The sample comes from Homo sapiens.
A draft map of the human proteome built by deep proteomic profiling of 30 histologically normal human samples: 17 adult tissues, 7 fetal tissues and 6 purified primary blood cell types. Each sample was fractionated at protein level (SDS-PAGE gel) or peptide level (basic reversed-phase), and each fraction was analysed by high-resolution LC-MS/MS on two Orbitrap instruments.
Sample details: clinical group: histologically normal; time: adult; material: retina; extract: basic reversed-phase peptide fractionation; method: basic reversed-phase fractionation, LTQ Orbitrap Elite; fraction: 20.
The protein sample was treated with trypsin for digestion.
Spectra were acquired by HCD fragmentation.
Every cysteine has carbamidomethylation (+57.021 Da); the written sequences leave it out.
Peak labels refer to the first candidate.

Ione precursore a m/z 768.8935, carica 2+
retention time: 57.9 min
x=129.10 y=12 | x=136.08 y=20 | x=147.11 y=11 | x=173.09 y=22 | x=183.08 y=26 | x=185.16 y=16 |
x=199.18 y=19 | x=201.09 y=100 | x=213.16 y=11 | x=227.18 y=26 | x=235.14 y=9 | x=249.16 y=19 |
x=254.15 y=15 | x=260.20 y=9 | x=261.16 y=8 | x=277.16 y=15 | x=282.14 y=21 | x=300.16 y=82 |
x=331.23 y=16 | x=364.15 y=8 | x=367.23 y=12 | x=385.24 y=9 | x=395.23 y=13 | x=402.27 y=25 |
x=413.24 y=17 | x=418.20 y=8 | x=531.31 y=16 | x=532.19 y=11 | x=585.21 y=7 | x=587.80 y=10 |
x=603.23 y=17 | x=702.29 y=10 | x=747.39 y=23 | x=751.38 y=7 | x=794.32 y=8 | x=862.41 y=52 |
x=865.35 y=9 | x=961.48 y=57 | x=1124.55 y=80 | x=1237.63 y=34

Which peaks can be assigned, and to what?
{"129.10": "y1-H2O", "136.08": "immonium Y", "147.11": "y1", "173.09": "a2", "183.08": "b2-H2O", "185.16": "internal-VL-CO", "201.09": "b2", "213.16": "internal-VL", "249.16": "internal-LY-CO", "260.20": "y2", "277.16": "internal-LY", "282.14": "b3-H2O", "300.16": "b3", "331.23": "y3", "385.24": "y4-NH3", "395.23": "b4-H2O", "402.27": "y4", "413.24": "b4", "531.31": "y5", "747.39": "y7", "862.41": "y8", "961.48": "y9", "1124.55": "y10", "1237.63": "y11"}

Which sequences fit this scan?
EAVLYVDSQ[Deamidated]EAALK, very high, 99%